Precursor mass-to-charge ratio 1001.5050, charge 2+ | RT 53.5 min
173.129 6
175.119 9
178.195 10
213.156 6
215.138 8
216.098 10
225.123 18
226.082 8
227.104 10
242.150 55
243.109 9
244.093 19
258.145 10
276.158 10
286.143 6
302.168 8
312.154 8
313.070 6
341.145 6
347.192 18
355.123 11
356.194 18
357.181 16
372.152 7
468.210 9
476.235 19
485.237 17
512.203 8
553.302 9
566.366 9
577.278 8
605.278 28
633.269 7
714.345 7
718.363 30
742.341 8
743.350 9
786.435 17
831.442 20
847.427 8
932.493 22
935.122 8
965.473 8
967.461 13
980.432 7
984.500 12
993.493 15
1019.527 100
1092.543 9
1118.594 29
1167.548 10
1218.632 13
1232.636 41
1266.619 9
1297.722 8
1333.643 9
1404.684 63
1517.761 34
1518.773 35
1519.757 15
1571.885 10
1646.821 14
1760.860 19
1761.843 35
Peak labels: {"y2+": 276.16, "y3+": 347.19, "y4+": 476.24, "y5+": 605.28, "y6+": 718.36, "y7+": 831.44, "y8+": 932.49, "y9+": 1019.53, "y10+": 1118.59, "y11+": 1232.64, "y12+": 1404.68, "y13+": 1517.76, "y14+": 1646.82, "y15+": 1760.86, "b2+": 242.15, "b3+": 356.19, "b4+": 485.24, "y2-H2O+": 258.15, "b2-NH3+": 225.12, "b4-NH3+": 468.21, "b8-H2O+": 965.47, "TL internal": 215.14, "NE-CO internal": 216.10, "NE-H2O internal": 226.08, "QN internal": 243.11, "NE internal": 244.09, "QNE internal": 372.15, "y13+ 13C": 1518.77}
Call: LQNELD[Carbamidomethyl]NVSTLLEEAEK
Certainty: fairly confident
Elemental formula: C84H140N22O34
Calculated monoisotopic mass: 2000.9902 Da
Matched intensity: 65%
Bonds covered: 14 of 16
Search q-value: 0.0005
Species: Homo sapiens
Observed mass: 2000.995 Da
Residues whose order the peaks leave open: L1-Q2, E16-K17

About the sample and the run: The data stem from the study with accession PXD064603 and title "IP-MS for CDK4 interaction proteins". This sample is of Homo sapiens origin. Recorded for this sample: strain: HEK-293T; material: cells; genotype: Flag empty vector; treatment: anti-Flag immunoprecipitation; time: 48 h after transfection; extract: Flag M2-agarose pull-down, SDS-PAGE. Digestion protease: trypsin. Tandem mass spectra were obtained on Orbitrap Fusion Lumos by means of HCD fragmentation.